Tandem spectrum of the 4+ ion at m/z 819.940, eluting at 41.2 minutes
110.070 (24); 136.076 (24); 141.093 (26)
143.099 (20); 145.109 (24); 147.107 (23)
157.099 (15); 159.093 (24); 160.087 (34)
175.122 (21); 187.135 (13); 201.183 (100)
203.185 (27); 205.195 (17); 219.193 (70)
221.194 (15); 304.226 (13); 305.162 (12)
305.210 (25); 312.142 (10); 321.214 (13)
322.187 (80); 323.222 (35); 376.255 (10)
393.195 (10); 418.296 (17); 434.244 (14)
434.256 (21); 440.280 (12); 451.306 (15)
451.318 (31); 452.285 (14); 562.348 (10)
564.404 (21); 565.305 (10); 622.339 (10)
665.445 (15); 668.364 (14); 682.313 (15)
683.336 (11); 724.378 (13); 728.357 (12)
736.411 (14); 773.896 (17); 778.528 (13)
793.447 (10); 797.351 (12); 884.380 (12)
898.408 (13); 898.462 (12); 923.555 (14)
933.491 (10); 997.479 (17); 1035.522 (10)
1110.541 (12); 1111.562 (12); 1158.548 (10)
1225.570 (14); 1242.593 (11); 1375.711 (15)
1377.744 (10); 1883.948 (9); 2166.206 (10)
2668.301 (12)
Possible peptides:
* [iTRAQ8plex]-FTDDDK[iTRAQ8plex]TDHLSWEWNLTIK[iTRAQ8plex] (99%)
Formula: C128[13C]21H226N35[15N]3O44
Share of listed intensity explained: 20%
Backbone bonds with an ion: 10 of 18
Precursor neutral mass: 3275.731 Da
Residues whose order the peaks leave open: T2-D3, K6-D8, H9-S11, E13-N15
Peak annotations: 110.070 [H immonium], 159.093 [W immonium], 305.210 [cleaved tag], 451.318 [y1], 452.285 [b1], 564.404 [y2], 665.445 [y3], 668.364 [b3], 773.896 [b8²⁺], 778.528 [y4], 898.408 [b5], 933.491 [b11-H2O²⁺], 1035.522 [b12²⁺], 1883.948 [b11]
Likely also present: [iTRAQ8plex]-EMYK[iTRAQ8plex]TDLEK[iTRAQ8plex]DIISDTSGDFR (4+, m/z 819.69): 322.187 [y2], 682.313 [y6], 728.357 [b3], 884.380 [y8], 1110.541 [y10], 1225.570 [y11]

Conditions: The biological material was derived from Mus musculus. Recorded for this sample: material: cultured fibroblast cells; time: 24 h treatment; medium: DMEM with 10% fetal bovine serum; mixed in run: normal NIH-3T3 and Ras-transformed NIH-3T3 cells treated with vehicle (DMSO), geldanamycin, PU-H71 or pochoxime A. Protein cleavage by trypsin. Spectra from TripleTOF 5600.